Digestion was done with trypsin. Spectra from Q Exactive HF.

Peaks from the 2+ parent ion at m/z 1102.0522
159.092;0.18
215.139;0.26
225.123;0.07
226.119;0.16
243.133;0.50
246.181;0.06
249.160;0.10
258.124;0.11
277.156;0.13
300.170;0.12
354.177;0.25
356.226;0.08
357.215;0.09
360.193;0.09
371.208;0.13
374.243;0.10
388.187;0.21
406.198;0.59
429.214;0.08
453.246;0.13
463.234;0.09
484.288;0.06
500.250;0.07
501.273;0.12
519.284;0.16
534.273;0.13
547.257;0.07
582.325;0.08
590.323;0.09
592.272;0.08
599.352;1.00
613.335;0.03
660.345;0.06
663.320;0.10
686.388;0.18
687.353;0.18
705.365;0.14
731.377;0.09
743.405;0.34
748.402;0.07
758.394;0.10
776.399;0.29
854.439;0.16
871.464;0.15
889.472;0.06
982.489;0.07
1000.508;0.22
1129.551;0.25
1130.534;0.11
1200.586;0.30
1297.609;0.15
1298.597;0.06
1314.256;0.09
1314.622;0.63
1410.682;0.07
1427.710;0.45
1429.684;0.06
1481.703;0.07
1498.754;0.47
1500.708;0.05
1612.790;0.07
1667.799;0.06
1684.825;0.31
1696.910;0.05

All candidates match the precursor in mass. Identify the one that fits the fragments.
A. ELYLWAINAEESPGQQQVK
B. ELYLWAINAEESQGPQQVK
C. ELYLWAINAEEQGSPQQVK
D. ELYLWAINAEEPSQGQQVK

C (ELYLWAINAEEQGSPQQVK). How many b and y ions does each candidate match? 16 for A, 17 for B, 19 for C and 17 for D.

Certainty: 99%
Marked peaks: y2 (246.181), y3 (374.243), y5 (599.352), y6 (686.388), y7 (743.405), y8 (871.464), y9 (1000.508), y10 (1129.551), y11 (1200.586), y12 (1314.622), y13 (1427.710), y14 (1498.754), y15 (1684.825), b2 (243.133), b3 (406.198), b4 (519.284), b5 (705.365), b6 (776.399), b7 (889.472), y3-NH3 (357.215), y4-H2O (484.288), y5-NH3 (582.325), y8-NH3 (854.439), y9-H2O (982.489), y12-NH3 (1297.609), y13-NH3 (1410.682), y14-NH3 (1481.703), y15-NH3 (1667.799), b2-H2O (225.123), b3-H2O (388.187), b4-H2O (501.273), b5-H2O (687.353), b6-H2O (758.394), b13-NH3 (1500.708), a2 (215.139), a6 (748.402), int. PQ (226.119), int. LY-CO (249.160), int. WA (258.124), int. LY (277.156), int. LW (300.170), int. PQQ (354.177), int. LWA (371.208), int. PQQV (453.246), int. YLW (463.234), int. YLWA (534.273), immonium W (159.092)